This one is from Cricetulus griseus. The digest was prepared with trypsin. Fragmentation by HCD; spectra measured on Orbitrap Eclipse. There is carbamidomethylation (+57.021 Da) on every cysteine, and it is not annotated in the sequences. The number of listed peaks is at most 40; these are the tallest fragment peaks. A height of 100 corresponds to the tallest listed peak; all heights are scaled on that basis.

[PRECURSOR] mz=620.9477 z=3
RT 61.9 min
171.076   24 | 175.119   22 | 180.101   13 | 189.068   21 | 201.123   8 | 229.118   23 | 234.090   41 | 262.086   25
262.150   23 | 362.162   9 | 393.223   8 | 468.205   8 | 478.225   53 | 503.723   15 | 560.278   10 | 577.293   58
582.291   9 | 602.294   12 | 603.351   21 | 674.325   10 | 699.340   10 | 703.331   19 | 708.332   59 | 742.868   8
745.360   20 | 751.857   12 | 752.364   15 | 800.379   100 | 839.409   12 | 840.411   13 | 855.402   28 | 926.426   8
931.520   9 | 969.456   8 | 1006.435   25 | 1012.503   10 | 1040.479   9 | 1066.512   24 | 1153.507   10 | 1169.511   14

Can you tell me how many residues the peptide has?
It has 16 residues.

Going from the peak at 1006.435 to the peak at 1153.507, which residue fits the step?
The residue mass of phenylalanine (F) is 147.068, which matches the gap of 147.072.

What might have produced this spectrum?
CTPPHVENAFMVSESR (prob. 99%)

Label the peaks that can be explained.
175.119 = y1 | 201.123 = VE-CO internal | 229.118 = VE internal | 234.090 = a2 | 262.086 = b2 | 262.150 = y2 | 468.205 = b8 2+ | 478.225 = y4 | 503.723 = b9 2+ | 560.278 = PPHVE internal | 577.293 = y5 | 674.325 = PPHVEN internal | 703.331 = y12 2+ | 708.332 = y6 | 751.857 = y13 2+ | 752.364 = y13 2+ isotope | 800.379 = y14 2+ | 855.402 = y7 | 1006.435 = b9 | 1040.479 = y9 | 1153.507 = b10

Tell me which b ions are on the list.
b2, b8, b9 and b10.

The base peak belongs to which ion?
m/z 800.379 is assigned as y14 2+, that is, the last 14 residues (PPHVENAFMVSESR), charge 2+.